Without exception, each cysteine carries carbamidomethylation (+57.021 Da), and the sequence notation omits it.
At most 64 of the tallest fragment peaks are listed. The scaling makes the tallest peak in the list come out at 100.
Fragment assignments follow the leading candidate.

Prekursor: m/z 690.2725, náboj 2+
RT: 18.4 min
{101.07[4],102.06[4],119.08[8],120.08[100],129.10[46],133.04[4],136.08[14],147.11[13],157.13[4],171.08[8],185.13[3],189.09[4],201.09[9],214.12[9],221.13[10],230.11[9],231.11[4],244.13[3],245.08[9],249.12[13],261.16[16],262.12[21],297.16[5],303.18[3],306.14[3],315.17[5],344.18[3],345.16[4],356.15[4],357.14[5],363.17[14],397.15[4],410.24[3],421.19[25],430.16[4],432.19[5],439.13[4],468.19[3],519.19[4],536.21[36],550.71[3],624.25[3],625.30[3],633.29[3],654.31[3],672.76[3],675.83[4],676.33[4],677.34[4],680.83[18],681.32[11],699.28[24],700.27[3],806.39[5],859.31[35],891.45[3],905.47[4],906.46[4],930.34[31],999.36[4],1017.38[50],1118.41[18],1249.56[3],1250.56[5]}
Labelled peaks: 120.08 (F immonium) | 129.10 (y1-H2O) | 133.04 (C(cam) immonium) | 136.08 (Y immonium) | 147.11 (y1) | 171.08 (internal-TS-H2O) | 189.09 (internal-TS) | 221.13 (internal-FT-CO) | 231.11 (internal-FT-H2O) | 244.13 (y2-NH3) | 249.12 (internal-FT) | 261.16 (y2) | 262.12 (b3) | 306.14 (internal-GFT) | 345.16 (b4-H2O) | 363.17 (b4) | 421.19 (y3) | 430.16 (y6^2) | 432.19 (b5-H2O) | 439.13 (internal-CYN(+0.98)) | 519.19 (y4-NH3) | 536.21 (y4) | 550.71 (y9-H2O^2) | 699.28 (y5) | 859.31 (y6) | 930.34 (y7) | 999.36 (y8-H2O) | 1017.38 (y8)
Assignment: GGFTSACYN(+0.98)CNK
Est. probability: 0.98
Elemental formula: C56H82N16O21S2
Monoisotopic mass: 1378.5282 Da
Mass error: +1.6 ppm
Share of listed intensity explained: 72%
Protein match: CCHC-type domain-containing protein (NEZAVI_LOCUS10649, A0A9P0MQX6)
Protein's organism: Nezara viridula
Observed mass: 1378.530 Da

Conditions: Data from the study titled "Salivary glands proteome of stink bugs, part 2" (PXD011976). This one is from Nezara viridula. The sample: material: salivary glands; sex and stage: mature female; extract: soluble protein extract, trypsin digest. Digest: trypsin. Mass spectrometer: Q Exactive Plus.